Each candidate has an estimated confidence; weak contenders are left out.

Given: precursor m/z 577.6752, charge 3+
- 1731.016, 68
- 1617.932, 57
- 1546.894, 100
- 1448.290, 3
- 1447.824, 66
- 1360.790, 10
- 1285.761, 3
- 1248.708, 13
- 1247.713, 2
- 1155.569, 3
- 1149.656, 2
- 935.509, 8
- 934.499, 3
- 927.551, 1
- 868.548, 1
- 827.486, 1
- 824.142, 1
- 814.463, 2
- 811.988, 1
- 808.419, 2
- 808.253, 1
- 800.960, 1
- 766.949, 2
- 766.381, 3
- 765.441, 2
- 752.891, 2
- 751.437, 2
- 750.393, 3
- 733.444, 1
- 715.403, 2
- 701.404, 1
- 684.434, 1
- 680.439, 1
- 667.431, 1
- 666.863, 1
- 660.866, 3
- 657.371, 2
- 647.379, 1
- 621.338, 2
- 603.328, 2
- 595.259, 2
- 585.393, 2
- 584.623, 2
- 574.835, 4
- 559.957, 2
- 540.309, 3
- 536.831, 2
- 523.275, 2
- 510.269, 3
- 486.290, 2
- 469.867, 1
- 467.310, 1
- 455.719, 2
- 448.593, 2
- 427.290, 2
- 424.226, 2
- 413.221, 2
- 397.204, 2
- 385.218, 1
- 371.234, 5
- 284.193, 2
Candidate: IAVSIVK[+86.0368]ALEHLHSK
Chance of being right: 75%
Fragment assignments:
621.338: y5
750.393: y6 +E
934.499: y8 +AL
574.835: y9++ +K[+86.0368]
1360.790: y11 +IV
1447.824: y12 +S
1546.894: y13 +V
1617.932: y14 +A
284.193: b3 +IAV
371.234: b4 +S
868.548: b8
1247.713: b11 +LEH
603.328: y5-H2O
715.403: y12-H2O++
765.441: y13-NH3++
800.960: y14-NH3++
1731.016: parent
427.290: IVK[+86.0368] internal

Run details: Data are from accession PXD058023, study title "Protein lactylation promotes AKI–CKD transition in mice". Biological source: Mus musculus. Recorded for this sample: material: kidney. Cleavage enzyme: trypsin. Source instrument: timsTOF Pro. Note that fragments of known charge are reported as if singly charged.